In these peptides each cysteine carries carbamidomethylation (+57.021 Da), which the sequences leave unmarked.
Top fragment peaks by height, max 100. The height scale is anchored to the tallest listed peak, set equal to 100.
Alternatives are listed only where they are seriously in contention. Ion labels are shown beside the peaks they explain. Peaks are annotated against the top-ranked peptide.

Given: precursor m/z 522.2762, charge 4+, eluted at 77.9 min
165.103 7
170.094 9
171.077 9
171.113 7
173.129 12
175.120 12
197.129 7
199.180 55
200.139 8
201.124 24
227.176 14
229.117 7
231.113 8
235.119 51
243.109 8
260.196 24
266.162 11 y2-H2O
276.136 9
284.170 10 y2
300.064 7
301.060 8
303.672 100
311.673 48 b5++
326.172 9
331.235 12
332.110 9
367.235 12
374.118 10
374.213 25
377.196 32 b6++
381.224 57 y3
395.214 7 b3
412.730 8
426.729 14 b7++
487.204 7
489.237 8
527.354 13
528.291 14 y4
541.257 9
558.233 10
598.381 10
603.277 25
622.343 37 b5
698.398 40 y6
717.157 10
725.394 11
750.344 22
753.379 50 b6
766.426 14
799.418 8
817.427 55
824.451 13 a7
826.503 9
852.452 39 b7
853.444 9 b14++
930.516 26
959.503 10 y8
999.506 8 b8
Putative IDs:
- RHTLNMVFQNFGLFPHK, probability 99%
Modifications: none; Calculated mass: 2085.0731 Da; Precursor mass error: +1.3 ppm; Matched intensity: 36%; Bond coverage: 10 of 16; Protein match: Quaternary amine transport ATP-binding protein (IGS65_002935, A0AAX1K3U8); Position in protein: 104-120

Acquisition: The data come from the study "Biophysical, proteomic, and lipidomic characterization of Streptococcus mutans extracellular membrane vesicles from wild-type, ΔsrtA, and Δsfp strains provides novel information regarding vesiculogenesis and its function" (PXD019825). organism=Streptococcus mutans serotype C. The sample: material: cytoplasmic membrane; medium: Terleckyj defined medium; genotype: wild type. Cleaved with trypsin. Source instrument: Q Exactive HF.